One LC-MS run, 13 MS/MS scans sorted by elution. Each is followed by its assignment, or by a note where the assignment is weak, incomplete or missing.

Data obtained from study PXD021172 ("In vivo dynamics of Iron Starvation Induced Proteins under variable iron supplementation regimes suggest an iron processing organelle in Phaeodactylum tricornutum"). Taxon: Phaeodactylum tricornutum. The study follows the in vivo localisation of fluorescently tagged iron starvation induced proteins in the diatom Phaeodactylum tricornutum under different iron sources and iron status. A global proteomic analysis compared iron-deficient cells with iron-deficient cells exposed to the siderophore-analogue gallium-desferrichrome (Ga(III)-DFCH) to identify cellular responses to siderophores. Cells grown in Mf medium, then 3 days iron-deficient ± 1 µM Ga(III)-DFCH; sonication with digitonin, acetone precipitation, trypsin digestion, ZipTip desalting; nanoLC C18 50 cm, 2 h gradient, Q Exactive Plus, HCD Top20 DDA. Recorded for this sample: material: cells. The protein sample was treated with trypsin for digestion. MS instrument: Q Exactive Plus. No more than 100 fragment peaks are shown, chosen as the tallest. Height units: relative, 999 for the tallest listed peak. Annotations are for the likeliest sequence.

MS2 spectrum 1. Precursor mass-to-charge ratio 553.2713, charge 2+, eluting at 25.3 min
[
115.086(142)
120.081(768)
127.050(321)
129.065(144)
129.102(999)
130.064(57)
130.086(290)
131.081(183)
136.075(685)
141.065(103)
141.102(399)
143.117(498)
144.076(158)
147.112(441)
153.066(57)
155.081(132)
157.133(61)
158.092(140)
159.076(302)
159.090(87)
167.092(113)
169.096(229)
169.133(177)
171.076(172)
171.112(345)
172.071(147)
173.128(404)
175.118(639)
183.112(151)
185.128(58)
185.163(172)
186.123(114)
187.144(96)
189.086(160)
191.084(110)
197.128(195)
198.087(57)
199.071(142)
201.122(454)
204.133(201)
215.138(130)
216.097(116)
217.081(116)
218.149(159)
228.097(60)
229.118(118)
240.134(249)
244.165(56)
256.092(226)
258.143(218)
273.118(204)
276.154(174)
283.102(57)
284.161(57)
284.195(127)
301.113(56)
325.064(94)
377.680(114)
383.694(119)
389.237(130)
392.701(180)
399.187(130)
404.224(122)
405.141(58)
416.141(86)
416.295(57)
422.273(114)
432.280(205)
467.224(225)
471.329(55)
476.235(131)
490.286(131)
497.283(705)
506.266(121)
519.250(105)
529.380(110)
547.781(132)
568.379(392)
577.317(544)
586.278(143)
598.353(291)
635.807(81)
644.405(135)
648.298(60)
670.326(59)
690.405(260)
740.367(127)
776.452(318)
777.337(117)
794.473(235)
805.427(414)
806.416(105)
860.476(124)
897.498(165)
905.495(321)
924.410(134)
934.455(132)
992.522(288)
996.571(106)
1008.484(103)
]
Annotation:
y1+ +K: 147.112
y2+ +E: 276.154
y3+ +I: 389.237
y4+ +T: 490.286
y5+ +S: 577.317
y6+ +I: 690.405
y7+ +D: 805.427
b1+ +(+57.02)-N: 172.071
b2+ +E: 301.113
b3+ +D: 416.141
y1-H2O+: 129.102
y1-NH3+: 130.086
y2-H2O+: 258.143
b2-H2O+: 283.102
a1+: 144.076
a2+: 273.118
Interpretation: (+57.02)-NEDISTIEK
Posterior probability: 85%

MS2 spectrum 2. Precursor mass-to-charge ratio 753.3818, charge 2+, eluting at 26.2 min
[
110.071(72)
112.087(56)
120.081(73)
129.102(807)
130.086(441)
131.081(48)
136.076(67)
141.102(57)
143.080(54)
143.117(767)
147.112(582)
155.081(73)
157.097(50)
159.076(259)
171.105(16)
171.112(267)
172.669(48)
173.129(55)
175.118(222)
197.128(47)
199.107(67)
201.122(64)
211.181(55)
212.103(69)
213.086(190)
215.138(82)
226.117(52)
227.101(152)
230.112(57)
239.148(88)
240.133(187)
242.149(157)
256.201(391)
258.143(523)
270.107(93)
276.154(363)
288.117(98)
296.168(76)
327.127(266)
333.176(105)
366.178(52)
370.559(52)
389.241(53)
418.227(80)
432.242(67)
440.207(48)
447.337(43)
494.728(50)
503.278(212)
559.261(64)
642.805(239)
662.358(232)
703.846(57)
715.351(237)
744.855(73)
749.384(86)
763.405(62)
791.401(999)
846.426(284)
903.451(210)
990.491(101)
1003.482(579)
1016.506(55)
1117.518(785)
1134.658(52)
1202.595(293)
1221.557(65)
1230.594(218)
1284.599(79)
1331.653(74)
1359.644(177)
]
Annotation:
y1+ +K: 147.112
y2+ +E: 276.154
y3+ +I: 389.241
y4+ +N: 503.278
y6+ +PD: 715.351
b1+ +(+57.02)-V: 157.097
b5+: 662.358
b6+ +E: 791.401
b8+ +PD: 1003.482
b9+ +N: 1117.518
b9++: 559.261
b10+ +I: 1230.594
b11+ +E: 1359.644
y1-NH3+: 130.086
y2-H2O+: 258.143
y11-H2O+: 1331.653
b2-NH3+: 296.168
a1+: 129.102
a6+: 763.405
prec-NH3++: 744.855
internal EP-CO: 199.107
internal PD: 213.086
internal EP: 227.101
internal PDN: 327.127
imm R-NH3: 112.087
imm Y: 136.076
Interpretation: (+57.02)-VRYSVEPDNIEK
Posterior probability: 25%

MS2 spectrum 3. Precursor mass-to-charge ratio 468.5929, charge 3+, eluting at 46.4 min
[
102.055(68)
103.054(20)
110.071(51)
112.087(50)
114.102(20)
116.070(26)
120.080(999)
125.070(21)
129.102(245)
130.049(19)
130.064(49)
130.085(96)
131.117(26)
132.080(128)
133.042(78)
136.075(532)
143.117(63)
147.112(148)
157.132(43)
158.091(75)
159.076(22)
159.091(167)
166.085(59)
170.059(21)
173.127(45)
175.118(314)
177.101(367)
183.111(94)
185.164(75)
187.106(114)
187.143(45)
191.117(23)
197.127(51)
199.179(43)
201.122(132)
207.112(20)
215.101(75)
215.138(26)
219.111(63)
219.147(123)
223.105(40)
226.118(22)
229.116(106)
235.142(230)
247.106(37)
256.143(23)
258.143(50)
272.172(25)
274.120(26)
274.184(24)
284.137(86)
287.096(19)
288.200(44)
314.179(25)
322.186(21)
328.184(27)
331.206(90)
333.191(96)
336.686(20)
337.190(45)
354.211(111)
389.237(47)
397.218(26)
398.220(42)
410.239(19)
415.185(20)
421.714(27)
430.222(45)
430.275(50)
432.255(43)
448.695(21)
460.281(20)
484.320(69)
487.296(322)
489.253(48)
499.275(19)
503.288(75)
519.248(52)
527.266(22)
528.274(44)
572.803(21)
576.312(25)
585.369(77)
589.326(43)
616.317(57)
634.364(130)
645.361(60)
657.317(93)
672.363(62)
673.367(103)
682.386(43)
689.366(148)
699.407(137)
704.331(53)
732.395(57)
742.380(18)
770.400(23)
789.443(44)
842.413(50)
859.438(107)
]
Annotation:
y1+ +R: 175.118
y2+ +V: 274.184
y3+ +G: 331.206
y4+ +V: 430.275
y5+ +G: 487.296
y6+ +F: 634.364
b4+: 528.274
b5+ +E: 657.317
b6+ +I: 770.400
y1-NH3+: 158.091
y3-NH3+: 314.179
y10-NH3++: 572.803
b2-NH3+: 226.118
imm E: 102.055
imm R-NH3: 112.087
imm F: 120.080
Interpretation: KND(+57.02)LEIFGVGVR
Posterior probability: 70%

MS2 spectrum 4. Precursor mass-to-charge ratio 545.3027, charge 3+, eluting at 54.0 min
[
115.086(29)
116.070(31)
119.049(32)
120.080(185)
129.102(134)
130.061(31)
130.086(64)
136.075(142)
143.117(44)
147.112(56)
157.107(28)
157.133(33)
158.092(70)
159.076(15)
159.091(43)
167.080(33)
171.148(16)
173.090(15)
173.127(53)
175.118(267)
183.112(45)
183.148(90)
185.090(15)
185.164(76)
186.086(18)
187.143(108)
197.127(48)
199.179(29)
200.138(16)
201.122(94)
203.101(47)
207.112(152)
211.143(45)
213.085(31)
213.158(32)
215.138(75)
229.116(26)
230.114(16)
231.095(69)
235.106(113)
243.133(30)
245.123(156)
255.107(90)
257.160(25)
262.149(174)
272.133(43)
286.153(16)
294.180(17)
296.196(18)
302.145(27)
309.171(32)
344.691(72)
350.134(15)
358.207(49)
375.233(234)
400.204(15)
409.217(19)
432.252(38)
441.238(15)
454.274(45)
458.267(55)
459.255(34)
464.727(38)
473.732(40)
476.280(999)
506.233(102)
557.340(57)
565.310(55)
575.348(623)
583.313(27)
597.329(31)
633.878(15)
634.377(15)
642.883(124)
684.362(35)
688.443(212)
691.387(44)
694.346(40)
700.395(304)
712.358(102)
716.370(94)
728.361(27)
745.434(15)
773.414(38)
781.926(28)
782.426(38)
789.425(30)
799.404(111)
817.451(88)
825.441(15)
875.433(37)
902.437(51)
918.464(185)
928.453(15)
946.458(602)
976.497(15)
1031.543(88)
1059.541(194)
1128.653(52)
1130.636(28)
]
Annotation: none
Interpretation: no peptide assigned

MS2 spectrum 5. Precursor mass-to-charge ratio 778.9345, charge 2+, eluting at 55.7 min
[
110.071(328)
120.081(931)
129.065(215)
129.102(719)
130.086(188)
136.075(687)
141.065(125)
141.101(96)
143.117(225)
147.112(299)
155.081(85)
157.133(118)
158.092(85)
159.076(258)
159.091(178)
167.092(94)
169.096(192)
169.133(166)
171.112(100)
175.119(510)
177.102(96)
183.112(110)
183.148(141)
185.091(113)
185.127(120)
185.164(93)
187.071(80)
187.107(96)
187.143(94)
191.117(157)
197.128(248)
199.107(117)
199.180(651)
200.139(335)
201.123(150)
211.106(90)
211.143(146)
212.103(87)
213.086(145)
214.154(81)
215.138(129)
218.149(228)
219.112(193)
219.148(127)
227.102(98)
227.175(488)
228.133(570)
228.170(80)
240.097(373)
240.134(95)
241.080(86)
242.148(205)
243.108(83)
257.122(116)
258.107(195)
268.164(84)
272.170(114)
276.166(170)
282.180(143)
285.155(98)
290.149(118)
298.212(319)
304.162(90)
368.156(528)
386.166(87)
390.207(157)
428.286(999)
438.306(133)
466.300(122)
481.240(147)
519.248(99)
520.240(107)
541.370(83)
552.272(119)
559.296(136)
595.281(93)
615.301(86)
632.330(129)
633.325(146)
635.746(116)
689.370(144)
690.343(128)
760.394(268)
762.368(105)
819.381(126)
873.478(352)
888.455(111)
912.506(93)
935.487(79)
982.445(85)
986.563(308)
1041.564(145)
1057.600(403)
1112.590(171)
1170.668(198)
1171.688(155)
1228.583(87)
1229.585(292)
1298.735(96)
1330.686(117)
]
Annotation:
y1+ +R: 175.119
y3+ +TN: 390.207
y4+ +E: 519.248
y5+ +L: 632.330
y6+ +Q: 760.394
y7+ +L: 873.478
y8+ +L: 986.563
y9+ +A: 1057.600
y10+ +L: 1170.668
y11+ +Q: 1298.735
b2+ +EQ: 258.107
b3+ +Q: 386.166
y1-NH3+: 158.092
y5-NH3+: 615.301
b2-H2O+: 240.097
b2-NH3+: 241.080
b3-H2O+: 368.156
b4-H2O+: 481.240
b5-H2O+: 552.272
internal LAL: 298.212
Interpretation: EQQLALLQLETNR via the M+1 peak
Posterior probability: 90%

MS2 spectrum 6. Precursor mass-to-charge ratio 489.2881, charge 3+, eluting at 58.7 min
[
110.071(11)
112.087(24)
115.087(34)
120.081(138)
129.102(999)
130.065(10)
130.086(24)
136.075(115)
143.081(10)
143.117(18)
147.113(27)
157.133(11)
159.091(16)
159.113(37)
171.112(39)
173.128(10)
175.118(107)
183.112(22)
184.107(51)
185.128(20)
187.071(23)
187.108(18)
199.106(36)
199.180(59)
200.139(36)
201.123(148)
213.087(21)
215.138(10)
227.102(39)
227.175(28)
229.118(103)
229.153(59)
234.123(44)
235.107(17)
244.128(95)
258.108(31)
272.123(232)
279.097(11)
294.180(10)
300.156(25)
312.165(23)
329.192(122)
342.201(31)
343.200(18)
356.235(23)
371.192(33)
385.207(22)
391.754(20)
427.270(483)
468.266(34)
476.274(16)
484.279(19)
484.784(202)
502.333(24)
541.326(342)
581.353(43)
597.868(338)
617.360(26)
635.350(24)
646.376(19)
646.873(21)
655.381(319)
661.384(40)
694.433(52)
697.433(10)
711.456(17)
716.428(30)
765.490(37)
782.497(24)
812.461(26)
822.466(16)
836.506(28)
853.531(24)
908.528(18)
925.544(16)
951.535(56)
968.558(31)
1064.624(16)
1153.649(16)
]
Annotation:
y1+ +R: 175.118
y3+ +PG: 329.192
y6+ +LLR: 711.456
y6++: 356.235
y7+ +A: 782.497
y7++: 391.754
y8+ +A: 853.531
y8++: 427.270
y9+ +D: 968.558
y9++: 484.784
y10++ +L: 541.326
y11++ +I: 597.868
y12++ +D: 655.381
b2+ +(+43.01)-ID: 272.123
b3+ +I: 385.207
b12++: 646.376
y3-NH3+: 312.165
y4-NH3+: 468.266
y5-NH3+: 581.353
y6-NH3+: 694.433
y8-NH3+: 836.506
y9-NH3+: 951.535
y9-NH3++: 476.274
y10-NH3+: 1064.624
y12-NH3++: 646.873
a1+: 129.102
a2+: 244.128
internal AA-CO: 115.087
internal AA: 143.081
internal AL-CO: 157.133
internal AL: 185.128
internal DA: 187.071
internal IL-CO: 199.180
internal DI-CO: 201.123
internal IL: 227.175
internal DI: 229.118
internal DAA: 258.108
internal LDA: 300.156
internal DIL: 342.201
internal LDAA: 371.192
imm R-NH3: 112.087
Interpretation: (+43.01)-IDILDAALLRPGR
Posterior probability: 85%

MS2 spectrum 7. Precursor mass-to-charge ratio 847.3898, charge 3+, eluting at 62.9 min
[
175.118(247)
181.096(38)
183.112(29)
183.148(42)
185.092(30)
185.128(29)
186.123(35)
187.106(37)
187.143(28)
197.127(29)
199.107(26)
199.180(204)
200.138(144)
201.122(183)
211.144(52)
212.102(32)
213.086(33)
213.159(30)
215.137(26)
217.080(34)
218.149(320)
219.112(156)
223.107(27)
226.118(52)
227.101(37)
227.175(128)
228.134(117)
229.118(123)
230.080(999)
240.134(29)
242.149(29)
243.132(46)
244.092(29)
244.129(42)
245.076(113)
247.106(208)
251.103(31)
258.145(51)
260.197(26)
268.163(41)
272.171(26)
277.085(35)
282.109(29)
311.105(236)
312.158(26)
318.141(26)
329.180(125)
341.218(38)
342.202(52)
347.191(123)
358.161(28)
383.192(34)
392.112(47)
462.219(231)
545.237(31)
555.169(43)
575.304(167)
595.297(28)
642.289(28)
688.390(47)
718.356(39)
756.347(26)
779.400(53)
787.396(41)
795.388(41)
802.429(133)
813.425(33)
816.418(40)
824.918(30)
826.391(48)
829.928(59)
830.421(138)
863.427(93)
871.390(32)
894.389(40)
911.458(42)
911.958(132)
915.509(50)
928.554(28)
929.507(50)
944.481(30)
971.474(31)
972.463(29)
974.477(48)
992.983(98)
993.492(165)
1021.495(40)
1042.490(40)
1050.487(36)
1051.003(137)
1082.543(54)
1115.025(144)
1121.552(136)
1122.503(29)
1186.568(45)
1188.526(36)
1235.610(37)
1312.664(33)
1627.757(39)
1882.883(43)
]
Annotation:
y2+ +AK: 218.149
y3+ +E: 347.191
y4+ +D: 462.219
y5+ +I: 575.304
y6+ +I: 688.390
y7+ +N: 802.429
y8+ +L: 915.509
y13++: 779.400
y14++ +T: 829.928
y15++ +Y: 911.458
y16++ +Y: 992.983
y17++ +D: 1050.487
y18++ +E: 1115.025
y19++ +M(+15.99): 1188.526
b2+ +YM(+15.99): 311.105
b4+ +ED: 555.169
y2-H2O+: 200.138
y2-NH3+: 201.122
y3-H2O+: 329.180
b2-CH4SO+: 247.106
internal LNI: 341.218
internal IID: 342.202
internal IDE: 358.161
internal M(+15.99)ED: 392.112
y15++ isotope: 911.958
y16++ isotope: 993.492
Interpretation: YM(+15.99)EDYYTGRDQWLNIIDEAK via the M+1 peak
Posterior probability: 99%

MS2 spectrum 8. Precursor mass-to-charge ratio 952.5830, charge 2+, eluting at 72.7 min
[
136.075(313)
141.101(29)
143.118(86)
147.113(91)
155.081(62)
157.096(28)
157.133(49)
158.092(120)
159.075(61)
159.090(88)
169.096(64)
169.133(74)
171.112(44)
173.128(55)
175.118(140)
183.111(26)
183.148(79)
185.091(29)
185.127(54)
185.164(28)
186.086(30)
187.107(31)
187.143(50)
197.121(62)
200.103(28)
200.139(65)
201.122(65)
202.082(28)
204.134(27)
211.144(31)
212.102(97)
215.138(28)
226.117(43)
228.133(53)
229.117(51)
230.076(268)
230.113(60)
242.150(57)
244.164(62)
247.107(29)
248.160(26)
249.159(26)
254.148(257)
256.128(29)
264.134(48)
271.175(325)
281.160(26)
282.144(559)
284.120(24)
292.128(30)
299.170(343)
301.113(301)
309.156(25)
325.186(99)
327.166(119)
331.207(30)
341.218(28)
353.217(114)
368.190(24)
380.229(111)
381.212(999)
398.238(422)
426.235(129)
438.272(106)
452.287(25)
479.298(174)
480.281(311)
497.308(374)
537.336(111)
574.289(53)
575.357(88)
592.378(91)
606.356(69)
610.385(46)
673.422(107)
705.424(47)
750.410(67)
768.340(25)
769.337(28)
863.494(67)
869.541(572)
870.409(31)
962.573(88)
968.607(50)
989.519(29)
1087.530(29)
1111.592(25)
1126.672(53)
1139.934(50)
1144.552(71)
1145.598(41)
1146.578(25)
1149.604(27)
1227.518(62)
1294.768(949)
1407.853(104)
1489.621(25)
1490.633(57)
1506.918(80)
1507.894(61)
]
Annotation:
y1+ +K: 147.113
y7+: 673.422
y9+ +PV: 869.541
y10+ +V: 968.607
y12+ +SA: 1126.672
y14+ +PA: 1294.768
y15+ +I: 1407.853
y16+ +V: 1506.918
b1+ +(+57.02)-Q: 186.086
b2+ +L: 299.170
b3+ +V: 398.238
b4+ +V: 497.308
b5+ +I: 610.385
b2-H2O+: 281.160
b2-NH3+: 282.144
b3-H2O+: 380.229
b3-NH3+: 381.212
b4-H2O+: 479.298
b4-NH3+: 480.281
b5-H2O+: 592.378
a1+: 158.092
a2+: 271.175
internal PA-CO: 141.101
internal AV-CO: 143.118
internal VG: 157.096
internal AL-CO: 157.133
internal AS: 159.075
internal PA: 169.096
internal AV: 171.112
internal IP-CO: 183.148
internal AL: 185.127
internal VS: 187.107
internal IP: 211.144
internal ASA-H2O: 212.102
internal VGA: 228.133
internal ASA: 230.113
internal GAL: 242.150
internal PVG: 254.148
internal PAS: 256.128
internal PVGA: 325.186
internal PASA: 327.166
internal VGAL: 341.218
internal VPVG: 353.217
internal PASAV: 426.235
internal PVGAL: 438.272
internal PVGALV: 537.336
Interpretation: (+57.02)-QLVVIPASAVPVGALVSVK
Posterior probability: 85%

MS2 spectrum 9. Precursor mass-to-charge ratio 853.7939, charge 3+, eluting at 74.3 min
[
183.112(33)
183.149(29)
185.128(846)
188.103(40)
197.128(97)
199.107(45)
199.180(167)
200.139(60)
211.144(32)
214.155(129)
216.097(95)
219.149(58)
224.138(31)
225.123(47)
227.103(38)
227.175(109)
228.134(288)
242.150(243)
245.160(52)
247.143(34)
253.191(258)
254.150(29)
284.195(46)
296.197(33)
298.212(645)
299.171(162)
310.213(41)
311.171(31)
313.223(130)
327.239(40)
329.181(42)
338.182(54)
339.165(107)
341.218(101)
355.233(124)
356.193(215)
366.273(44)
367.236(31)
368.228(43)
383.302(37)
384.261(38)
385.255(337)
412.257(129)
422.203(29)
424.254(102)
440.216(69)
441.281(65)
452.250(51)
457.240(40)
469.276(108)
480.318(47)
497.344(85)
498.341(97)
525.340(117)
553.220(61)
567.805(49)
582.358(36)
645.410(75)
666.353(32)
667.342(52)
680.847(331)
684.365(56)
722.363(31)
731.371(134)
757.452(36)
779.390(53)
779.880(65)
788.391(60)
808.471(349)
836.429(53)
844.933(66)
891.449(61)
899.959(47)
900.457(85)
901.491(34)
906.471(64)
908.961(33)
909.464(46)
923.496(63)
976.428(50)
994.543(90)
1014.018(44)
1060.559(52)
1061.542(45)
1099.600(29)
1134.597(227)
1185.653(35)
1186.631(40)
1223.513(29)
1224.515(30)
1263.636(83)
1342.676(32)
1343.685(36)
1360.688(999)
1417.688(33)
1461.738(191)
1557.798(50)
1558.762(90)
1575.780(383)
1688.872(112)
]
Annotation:
y3+ +PLR: 385.255
y4+ +L: 498.341
y5+ +F: 645.410
y6+ +Y: 808.471
y7+ +D: 923.496
y8+ +A: 994.543
b2+ +(+57.02)-IA: 242.150
b3+ +L: 355.233
b5+ +LG: 525.340
b6+ +G: 582.358
y3-NH3+: 368.228
y7-NH3+: 906.471
b2-H2O+: 224.138
a2+: 214.155
a3+: 327.239
a5+: 497.344
Interpretation: (+57.02)-IALLGGIQINTPEGMADYFLPLR
Posterior probability: 35%

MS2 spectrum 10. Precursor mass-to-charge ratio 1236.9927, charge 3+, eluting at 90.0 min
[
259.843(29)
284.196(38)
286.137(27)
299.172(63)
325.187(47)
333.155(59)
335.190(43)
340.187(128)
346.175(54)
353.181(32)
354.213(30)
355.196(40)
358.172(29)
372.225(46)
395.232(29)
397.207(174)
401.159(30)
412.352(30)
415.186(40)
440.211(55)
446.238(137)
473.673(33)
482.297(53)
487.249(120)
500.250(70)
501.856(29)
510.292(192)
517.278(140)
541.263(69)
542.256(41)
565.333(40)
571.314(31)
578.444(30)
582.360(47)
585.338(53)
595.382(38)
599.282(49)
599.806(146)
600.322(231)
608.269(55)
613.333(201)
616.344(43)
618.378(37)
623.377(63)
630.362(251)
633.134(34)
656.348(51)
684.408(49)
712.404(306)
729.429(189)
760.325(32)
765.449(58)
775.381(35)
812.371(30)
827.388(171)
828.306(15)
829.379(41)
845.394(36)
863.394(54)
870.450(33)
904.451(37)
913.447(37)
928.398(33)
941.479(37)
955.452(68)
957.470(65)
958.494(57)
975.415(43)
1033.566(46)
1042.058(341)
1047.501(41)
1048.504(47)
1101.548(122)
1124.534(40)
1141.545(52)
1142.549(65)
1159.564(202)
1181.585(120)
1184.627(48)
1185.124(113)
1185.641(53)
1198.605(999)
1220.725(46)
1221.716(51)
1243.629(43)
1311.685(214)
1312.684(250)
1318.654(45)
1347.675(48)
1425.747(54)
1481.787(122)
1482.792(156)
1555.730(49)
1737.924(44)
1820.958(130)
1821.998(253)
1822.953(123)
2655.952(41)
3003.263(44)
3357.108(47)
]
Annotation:
y3+ +QPK: 372.225
y4+ +D: 487.249
y11+: 1101.548
y12+ +P: 1198.605
y12++: 599.806
y13+ +L: 1311.685
y13++: 656.348
y15+ +GI: 1481.787
y18+ +PEL: 1820.958
b3+ +AFN: 333.155
b4+ +L: 446.238
b5+ +A: 517.278
b6+ +L: 630.362
b7+ +V: 729.429
y3-H2O+: 354.213
y3-NH3+: 355.196
y12-NH3+: 1181.585
b5-NH3+: 500.250
b6-NH3+: 613.333
b7-NH3+: 712.404
internal ALV: 284.196
internal TPS: 286.137
internal NLA: 299.172
internal PLN: 325.187
internal LPE: 340.187
internal SGNV: 358.172
internal PELG: 397.207
internal PLND: 440.211
internal PELGI: 510.292
internal PLNDT: 541.263
internal PELGIL: 623.377
y13+ isotope: 1312.684
y15+ isotope: 1482.792
Interpretation: AFNLALVPLNDTPSYSALPELGILPGSSGNVIDQPK via the M+1 peak
Posterior probability: 90%

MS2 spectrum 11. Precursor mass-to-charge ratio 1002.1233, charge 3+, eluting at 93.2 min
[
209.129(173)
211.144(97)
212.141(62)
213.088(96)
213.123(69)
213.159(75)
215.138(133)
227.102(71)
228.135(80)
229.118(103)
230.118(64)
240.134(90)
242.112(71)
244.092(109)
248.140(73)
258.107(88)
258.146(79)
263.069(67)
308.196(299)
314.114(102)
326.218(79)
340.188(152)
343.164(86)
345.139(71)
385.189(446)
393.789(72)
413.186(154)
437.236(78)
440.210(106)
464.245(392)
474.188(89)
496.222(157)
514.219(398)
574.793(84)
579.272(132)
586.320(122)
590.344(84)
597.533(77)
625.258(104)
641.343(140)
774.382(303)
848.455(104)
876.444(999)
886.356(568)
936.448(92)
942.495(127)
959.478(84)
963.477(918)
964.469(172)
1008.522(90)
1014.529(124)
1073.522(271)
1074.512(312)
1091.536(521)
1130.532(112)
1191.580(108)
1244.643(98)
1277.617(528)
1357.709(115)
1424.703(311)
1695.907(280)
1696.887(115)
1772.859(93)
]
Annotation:
y4+: 464.245
y5+ +D: 579.272
y8+ +PTV: 876.444
y9+ +S: 963.477
y10+ +Q: 1091.536
y12+ +SV: 1277.617
y13+ +F: 1424.703
b3+ +C(+39.99)LG: 314.114
b4+ +V: 413.186
b8+: 886.356
y10-H2O+: 1073.522
y10-NH3+: 1074.512
b5-H2O+: 496.222
b6-H2O+: 625.258
a4+: 385.189
internal VQ: 228.135
internal EV: 229.118
internal GVT-H2O: 240.134
internal EN: 244.092
internal GVT: 258.146
internal NEV: 343.164
internal TEN: 345.139
Interpretation: C(+39.99)LGVTENEVSYMDVFSVQSPTVDSTTR
Posterior probability: 40%

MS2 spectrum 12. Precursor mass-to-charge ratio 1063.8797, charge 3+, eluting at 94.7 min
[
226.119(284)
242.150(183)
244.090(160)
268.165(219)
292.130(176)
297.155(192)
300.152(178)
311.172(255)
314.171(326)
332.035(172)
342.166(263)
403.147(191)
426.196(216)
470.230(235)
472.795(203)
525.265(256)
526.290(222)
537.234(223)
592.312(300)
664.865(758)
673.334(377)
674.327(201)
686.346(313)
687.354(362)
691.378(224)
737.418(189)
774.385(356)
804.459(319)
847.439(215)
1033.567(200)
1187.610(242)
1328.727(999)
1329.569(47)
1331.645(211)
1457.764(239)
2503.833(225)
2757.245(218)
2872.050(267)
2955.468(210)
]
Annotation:
y5+: 592.312
y6+ +V: 691.378
y7+ +L: 804.459
y13+: 1328.727
y13++: 664.865
y14+ +E: 1457.764
b2+ +YQ: 292.130
b6+: 673.334
internal PGA: 226.119
internal QAP: 297.155
internal PNV: 311.172
internal GSEE: 403.147
internal PGAAE: 426.196
internal PGAAEV: 525.265
internal PNVLFD: 686.346
internal PNVLFD isotope: 687.354
Interpretation: YQAPNVLFDPSLIGSEEPGAAEVLVNSIMK via the M+1 peak
Posterior probability: 60%

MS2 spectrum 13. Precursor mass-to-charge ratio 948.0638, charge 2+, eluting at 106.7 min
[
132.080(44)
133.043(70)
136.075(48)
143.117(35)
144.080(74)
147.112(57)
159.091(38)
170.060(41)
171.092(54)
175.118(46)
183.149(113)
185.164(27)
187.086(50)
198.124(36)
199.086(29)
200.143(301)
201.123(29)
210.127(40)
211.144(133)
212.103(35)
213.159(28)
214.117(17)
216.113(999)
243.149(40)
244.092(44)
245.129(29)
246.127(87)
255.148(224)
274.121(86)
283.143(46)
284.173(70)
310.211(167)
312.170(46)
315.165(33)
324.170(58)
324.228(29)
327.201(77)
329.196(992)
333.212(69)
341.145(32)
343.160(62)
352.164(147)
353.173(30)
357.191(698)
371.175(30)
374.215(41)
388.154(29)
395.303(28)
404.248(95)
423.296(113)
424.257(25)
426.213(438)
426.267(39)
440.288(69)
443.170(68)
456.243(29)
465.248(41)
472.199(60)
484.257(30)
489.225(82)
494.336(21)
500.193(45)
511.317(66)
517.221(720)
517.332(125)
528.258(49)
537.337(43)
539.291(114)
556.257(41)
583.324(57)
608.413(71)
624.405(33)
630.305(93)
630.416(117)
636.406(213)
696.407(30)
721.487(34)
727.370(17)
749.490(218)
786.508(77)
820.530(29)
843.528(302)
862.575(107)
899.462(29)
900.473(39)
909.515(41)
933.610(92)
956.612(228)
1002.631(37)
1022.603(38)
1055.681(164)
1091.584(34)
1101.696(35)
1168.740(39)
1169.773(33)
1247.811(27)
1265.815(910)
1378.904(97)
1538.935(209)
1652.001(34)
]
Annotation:
y1+ +K: 147.112
y3+ +SV: 333.212
y4+ +A: 404.248
y5+ +L: 517.332
y6+ +I: 630.416
y8+ +GV: 786.508
y9+ +G: 843.528
y10+ +I: 956.612
y11+ +V: 1055.681
y13+ +PI: 1265.815
y14+ +L: 1378.904
y15+ +C(+57.02): 1538.935
y16+ +L: 1652.001
b2+ +(+57.02)-WL: 357.191
b3+ +C(+57.02): 517.221
b4+ +L: 630.305
y13-H2O+: 1247.811
y13-H2O++: 624.405
a1+: 216.113
a2+: 329.196
a3+: 489.225
internal LP-CO: 183.149
internal IV-CO: 185.164
internal LP: 211.144
internal IV: 213.159
internal GGV: 214.117
internal LC(+57.02)-CO: 246.127
internal LC(+57.02): 274.121
internal PIV: 310.211
internal LPI: 324.228
internal VIGG: 327.201
internal C(+57.02)LP: 371.175
internal LPIV: 423.296
internal LC(+57.02)LP: 484.257
internal PIVIGG: 537.337
imm C(cam): 133.043
imm W: 159.091
Interpretation: (+57.02)-WLC(+57.02)LPIVIGGVILASVK
Posterior probability: 85%